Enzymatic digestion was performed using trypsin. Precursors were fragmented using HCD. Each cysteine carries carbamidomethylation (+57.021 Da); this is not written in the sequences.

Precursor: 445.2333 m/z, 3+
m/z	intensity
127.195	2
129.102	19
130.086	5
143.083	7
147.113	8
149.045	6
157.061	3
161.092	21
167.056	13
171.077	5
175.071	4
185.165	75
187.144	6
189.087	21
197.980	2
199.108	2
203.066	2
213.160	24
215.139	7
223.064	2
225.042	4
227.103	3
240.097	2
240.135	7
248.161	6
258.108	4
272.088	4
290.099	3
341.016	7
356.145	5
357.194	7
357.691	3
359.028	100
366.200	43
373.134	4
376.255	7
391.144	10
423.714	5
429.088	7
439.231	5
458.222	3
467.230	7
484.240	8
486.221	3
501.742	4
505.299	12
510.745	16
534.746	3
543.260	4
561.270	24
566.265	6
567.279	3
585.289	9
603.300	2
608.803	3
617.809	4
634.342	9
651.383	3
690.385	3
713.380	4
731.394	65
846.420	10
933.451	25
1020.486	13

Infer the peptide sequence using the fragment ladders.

The precursor, m/z 445.2333 with charge state 3+, has neutral mass 1332.678 Da.

The y ladder begins at 19.018 (water plus a proton) and is read from the C-terminus:
y1 147.113: +128.095 = K
y2 248.161: +101.048 = T
y3 376.255: +128.094 = K
y4 505.299: +129.044 = E
y5 634.342: +129.043 = E
y6 731.394: +97.052 = P
y7 846.420: +115.026 = D
y8 933.451: +87.031 = S
y9 1020.486: +87.035 = S
From the final y ion to the full peptide (MH+): 313.20 = a gap, not read here

b ions in order from the N-terminus, measured from a proton (1.007):
b2 213.160: +212.153 = a gap that could be L/I + V
b(n) 603.300: +390.140 = a gap, not read here

The complement of y 1020.486 lies 101.05 from b 213.160: T

So far the sequence reads [212.153]TSSDPEEKTK, with masses in place of the unread parts.

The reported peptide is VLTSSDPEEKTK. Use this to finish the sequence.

- VL: calculated 212.152, observed 212.153
The peptide's calculated mass is 1332.677 Da.

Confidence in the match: confident
Identified fragments: y1-H2O+ (129.102) | y1-NH3+ (130.086) | y1+ (147.113) | int. SS-H2O (157.061) | int. TS-CO (161.092) | int. TS-H2O (171.077) | int. SS (175.071) | a2+ (185.165) | int. LT-CO (187.144) | int. TS (189.087) | int. PE-CO (199.108) | int. SD (203.066) | b2+ (213.160) | int. LT (215.139) | int. PE (227.103) | y2+ (248.161) | int. SSD-H2O (272.088) | int. SSD (290.099) | int. PEE (356.145) | y6-H2O++ (357.194) | y6-NH3++ (357.691) | y6++ (366.200) | y3+ (376.255) | int. TSSD (391.144) | y7++ (423.714) | prec-H2O+++ (439.231) | y8-H2O++ (458.222) | y8++ (467.230) | int. PEEK (484.240) | y9-H2O++ (501.742) | y4+ (505.299) | y9++ (510.745) | y10++ (561.270) | b6-H2O+ (585.289) | b6+ (603.300) | y11-H2O++ (608.803) | y11++ (617.809) | y5+ (634.342) | y6-H2O+ (713.380) | y6+ (731.394) | y7+ (846.420) | y8+ (933.451) | y9+ (1020.486)